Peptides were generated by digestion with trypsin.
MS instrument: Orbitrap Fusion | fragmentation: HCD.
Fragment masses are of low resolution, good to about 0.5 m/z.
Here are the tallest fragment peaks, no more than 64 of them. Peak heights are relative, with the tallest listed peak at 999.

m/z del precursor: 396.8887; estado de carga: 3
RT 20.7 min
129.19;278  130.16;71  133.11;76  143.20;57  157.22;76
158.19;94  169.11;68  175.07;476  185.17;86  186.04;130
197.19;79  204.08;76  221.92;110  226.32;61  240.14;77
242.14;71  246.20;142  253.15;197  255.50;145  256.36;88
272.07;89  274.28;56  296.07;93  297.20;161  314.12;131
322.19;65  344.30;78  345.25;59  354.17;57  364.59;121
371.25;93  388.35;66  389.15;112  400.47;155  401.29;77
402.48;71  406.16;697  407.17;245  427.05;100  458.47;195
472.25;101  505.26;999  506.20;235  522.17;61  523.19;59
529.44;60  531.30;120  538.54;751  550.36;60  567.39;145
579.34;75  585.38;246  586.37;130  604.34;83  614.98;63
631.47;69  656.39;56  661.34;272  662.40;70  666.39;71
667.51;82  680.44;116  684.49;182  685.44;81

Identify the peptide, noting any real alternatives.
KGQLTGVVC(cam)AR, secure, 99%

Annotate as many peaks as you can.
y1 +R	175.07
y2 +A	246.20
y3 +C(cam)	406.16
y4 +V	505.26
y4^2+	253.15
y5 +V	604.34
y6 +G	661.34
b2 +KG	186.04
b3 +Q	314.12
b6 +LTG	585.38
b7 +V	684.49
b9^2+ +VC(cam)	472.25
y3-NH3	389.15
b2-NH3	169.11
b3-NH3	297.20
b7-H2O	666.39
y3 isotope	407.17
y4 isotope	506.20
y6 isotope	662.40
b7 isotope	685.44